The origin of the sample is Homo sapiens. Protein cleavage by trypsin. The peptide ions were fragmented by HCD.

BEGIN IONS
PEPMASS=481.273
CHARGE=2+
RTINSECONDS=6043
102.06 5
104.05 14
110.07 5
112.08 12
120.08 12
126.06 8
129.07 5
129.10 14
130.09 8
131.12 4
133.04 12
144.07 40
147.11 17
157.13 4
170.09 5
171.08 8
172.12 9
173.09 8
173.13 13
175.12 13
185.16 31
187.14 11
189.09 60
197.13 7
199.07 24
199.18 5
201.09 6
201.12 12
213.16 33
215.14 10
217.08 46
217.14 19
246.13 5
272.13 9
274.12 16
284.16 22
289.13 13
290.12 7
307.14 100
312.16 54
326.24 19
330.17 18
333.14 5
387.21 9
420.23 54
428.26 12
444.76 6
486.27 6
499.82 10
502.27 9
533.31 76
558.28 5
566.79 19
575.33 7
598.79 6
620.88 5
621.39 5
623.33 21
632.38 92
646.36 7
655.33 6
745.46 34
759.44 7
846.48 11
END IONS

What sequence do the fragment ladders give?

The precursor has m/z 481.273 and charge 2+, which gives a neutral mass of 960.531 Da.

Here is the y series, read from the C-terminus and starting from water plus a proton (19.018):
y1 147.11: +128.09 = K
y2 307.14: +160.03 = C(+57.02)
y3 420.23: +113.09 = L/I
y4 533.31: +113.08 = L/I
y5 632.38: +99.07 = V
y6 745.46: +113.08 = L/I
Whole peptide (MH+) minus the last y ion: 216.08 = maybe D + T, or E + S; order not shown

Start at 1.007 (a proton) and follow the b series from the N-terminus:
b2 217.08: +216.07 = maybe D + T, or E + S; order not shown
b3 330.17: +113.09 = L/I

That gives <gap 216.07>LVLLC[Carbamidomethyl]K; these steps do not settle the rest. L = Leu or Ile.

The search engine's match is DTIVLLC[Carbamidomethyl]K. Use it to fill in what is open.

DT accounts for the 216.07 gap (calc. 216.075).
Whole peptide: calculated 960.531 Da, measured 960.531.

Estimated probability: 99%
Matched peaks: 307.14 (y2), 632.38 (y5), 533.31 (y4), 189.09 (a2), 420.23 (y3), 312.16 (b3-H2O), 217.08 (b2), 745.46 (y6), 213.16 (internal IV), 185.16 (internal IV-CO), 199.07 (b2-H2O), 326.24 (internal IVL), 330.17 (b3), 147.11 (y1), 274.12 (internal LC[Carbamidomethyl]), 129.10 (y1-H2O), 289.13 (y2-H2O), 133.04 (imm C(cam)), 187.14 (internal TI-CO), 215.14 (internal TI), 387.21 (internal LLC[Carbamidomethyl]), 130.09 (y1-NH3), 197.13 (internal TI-H2O), 290.12 (y2-NH3), 486.27 (internal VLLC[Carbamidomethyl]), 246.13 (internal LC[Carbamidomethyl]-CO)